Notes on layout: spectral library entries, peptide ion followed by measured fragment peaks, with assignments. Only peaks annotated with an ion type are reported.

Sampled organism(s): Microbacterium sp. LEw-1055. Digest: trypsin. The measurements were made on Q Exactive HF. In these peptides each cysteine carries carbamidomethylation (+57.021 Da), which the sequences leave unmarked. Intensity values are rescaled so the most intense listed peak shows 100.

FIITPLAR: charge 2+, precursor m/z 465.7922
70.066 8 [P immonium], 86.097 100 [L/I immonium], 120.081 96 [F immonium], 175.119 18 [y1], 183.149 3 [int. PL-CO],
211.144 2 [int. PL], 233.165 77 [a2], 261.159 14 [b2], 439.268 4 [y4-NH3], 456.292 25 [y4],
557.341 19 [y5], 670.425 32 [y6]
Estimated probability: 99%

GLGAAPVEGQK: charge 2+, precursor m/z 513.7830
72.082 3 [V immonium], 84.045 3 [E-H2O immonium], 84.081 8 [K-NH3 immonium], 86.097 67 [L/I immonium], 101.071 8 [Q immonium],
129.066 10 [int. GA], 129.102 8 [y1-H2O], 130.086 3 [y1-NH3], 143.118 100 [a2], 147.113 9 [y1],
169.134 20 [int. PV-CO], 171.113 28 [b2], 186.088 4 [int. GQ], 197.128 18 [int. PV], 228.134 24 [b3],
258.144 3 [y2-NH3], 268.166 4 [int. APV], 271.176 7 [a4], 299.171 3 [b4], 326.172 8 [int. PVE],
332.193 16 [y3], 383.189 3 [int. PVEG], 443.225 4 [y4-H2O], 461.234 10 [y4], 657.358 32 [y6],
728.392 4 [y7], 856.451 11 [y9]
Estimated probability: 99%